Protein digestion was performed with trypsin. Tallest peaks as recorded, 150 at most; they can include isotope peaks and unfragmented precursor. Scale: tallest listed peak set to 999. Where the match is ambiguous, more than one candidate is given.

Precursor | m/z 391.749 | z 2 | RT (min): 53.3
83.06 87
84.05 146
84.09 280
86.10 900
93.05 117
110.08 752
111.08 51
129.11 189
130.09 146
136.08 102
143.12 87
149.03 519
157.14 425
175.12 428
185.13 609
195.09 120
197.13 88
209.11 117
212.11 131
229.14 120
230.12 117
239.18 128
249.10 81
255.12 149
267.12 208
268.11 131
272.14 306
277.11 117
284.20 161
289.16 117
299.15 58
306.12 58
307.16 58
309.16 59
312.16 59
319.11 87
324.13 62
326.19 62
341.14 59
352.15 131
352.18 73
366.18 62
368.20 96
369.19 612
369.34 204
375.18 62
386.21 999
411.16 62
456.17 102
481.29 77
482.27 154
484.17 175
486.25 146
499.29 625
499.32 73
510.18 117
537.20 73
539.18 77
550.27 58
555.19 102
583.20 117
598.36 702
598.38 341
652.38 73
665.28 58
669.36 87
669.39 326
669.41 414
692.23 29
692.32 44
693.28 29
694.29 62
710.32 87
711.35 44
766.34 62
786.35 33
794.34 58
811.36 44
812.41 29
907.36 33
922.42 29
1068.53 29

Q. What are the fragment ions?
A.
* 157.14 = a2
* 175.12 = y1
* 185.13 = b2
* 272.14 = y2-17
* 284.20 = b3
* 289.16 = y2
* 368.20 = y3-18
* 369.19 = y3-17
* 386.21 = y3
* 481.29 = y4-18
* 482.27 = y4-17
* 499.29 = y4
* 598.36 = y5
* 652.38 = y6-17
* 669.41 = y6

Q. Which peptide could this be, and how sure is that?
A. LAVLPNR 99%

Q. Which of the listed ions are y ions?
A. y1, y2, y3, y4, y5 and y6.

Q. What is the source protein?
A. Mechanosensitive ion channel family protein (EGM89_06715, A0AB74KL14, Helicobacter pylori), residues 151 to 157 (not unique: other genes encoding it, 38).

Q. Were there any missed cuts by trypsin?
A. It has none.